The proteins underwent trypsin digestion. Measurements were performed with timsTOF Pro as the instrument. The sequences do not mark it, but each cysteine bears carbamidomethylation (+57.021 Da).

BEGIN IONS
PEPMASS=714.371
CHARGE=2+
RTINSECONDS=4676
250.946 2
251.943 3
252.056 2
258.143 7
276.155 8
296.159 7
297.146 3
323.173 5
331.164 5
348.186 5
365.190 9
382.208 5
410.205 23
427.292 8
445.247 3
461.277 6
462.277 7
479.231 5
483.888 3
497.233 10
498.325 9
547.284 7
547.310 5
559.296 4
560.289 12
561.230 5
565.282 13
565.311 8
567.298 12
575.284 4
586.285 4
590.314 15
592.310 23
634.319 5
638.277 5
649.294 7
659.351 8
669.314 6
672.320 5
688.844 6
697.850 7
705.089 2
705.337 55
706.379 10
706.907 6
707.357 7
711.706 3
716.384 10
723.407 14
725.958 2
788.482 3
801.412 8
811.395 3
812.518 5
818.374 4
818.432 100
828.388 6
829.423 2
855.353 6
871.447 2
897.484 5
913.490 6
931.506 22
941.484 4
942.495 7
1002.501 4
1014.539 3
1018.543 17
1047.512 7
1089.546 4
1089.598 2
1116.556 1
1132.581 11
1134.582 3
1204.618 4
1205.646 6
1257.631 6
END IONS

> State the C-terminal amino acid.
Lysine (K).

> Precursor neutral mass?
1426.727 Da; that is (m/z − 1.00728) times 2.

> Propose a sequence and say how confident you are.
(pyro)-QLANSILDEINSK - 0.99

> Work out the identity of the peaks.
296.159 = b3, 331.164 = y3-NH3, 348.186 = y3, 382.208 = a4, 410.205 = b4, 461.277 = y4, 479.231 = b5-H2O, 497.233 = b5, 590.314 = y5, 592.310 = b6-H2O, 705.337 = y6, 706.379 = b7-NH3, 723.407 = b7, 801.412 = y7-NH3, 818.432 = y7, 913.490 = y8-H2O, 931.506 = y8, 1018.543 = y9, 1132.581 = y10

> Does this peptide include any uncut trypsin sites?
Missed sites: 0.

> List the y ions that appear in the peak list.
y3, y4, y5, y6, y7, y8, y9 and y10.